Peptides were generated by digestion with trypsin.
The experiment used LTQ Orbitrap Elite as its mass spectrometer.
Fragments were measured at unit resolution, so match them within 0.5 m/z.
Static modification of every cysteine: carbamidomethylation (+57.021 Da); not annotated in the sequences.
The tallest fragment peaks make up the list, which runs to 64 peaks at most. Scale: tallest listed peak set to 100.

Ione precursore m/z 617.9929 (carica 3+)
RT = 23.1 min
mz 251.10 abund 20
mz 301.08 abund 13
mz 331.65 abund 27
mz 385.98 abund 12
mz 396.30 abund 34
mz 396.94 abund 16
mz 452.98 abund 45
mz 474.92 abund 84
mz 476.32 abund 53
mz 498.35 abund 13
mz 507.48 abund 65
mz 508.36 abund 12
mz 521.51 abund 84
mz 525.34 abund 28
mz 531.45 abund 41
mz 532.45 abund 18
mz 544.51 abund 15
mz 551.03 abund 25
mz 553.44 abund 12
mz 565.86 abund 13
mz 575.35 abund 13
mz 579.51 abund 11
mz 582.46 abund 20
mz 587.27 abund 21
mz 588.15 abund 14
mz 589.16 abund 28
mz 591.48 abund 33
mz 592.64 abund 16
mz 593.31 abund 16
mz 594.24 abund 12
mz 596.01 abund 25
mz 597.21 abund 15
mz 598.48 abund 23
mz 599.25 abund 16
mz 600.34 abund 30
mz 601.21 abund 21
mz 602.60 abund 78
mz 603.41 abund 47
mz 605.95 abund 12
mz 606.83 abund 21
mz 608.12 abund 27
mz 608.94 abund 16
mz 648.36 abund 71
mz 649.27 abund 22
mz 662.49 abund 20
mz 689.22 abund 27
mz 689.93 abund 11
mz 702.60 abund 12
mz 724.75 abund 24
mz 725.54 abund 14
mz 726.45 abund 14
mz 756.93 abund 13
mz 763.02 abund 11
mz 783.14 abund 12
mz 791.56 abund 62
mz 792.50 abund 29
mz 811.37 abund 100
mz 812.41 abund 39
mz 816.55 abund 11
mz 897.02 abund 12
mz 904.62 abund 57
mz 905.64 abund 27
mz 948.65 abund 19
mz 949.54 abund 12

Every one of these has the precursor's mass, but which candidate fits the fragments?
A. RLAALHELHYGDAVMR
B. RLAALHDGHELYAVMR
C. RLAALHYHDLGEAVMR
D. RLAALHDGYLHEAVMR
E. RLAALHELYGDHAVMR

A fits best. The b and y ion matches total 19 for A, 10 for B, 8 for C, 8 for D and 14 for E.

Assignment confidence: 99%
Peak identities: b7(2+) at 396.30, b8(2+) at 452.98, y8(2+) at 474.92, y4 at 476.32, b5-H2O at 507.48, b5-H2O 13C at 508.36, b9(2+) at 521.51, b5 at 525.34, y9(2+) at 531.45, y5 at 591.48, y5 13C at 592.64, y10(2+) at 596.01, y6 at 648.36, y6 13C at 649.27, b6 at 662.49, b12(2+) at 689.22, b13(2+) at 724.75, b7 at 791.56, b7 13C at 792.50, y7 at 811.37, y7 13C at 812.41, b8 at 904.62, b8 13C at 905.64, y8 at 948.65, y8 13C at 949.54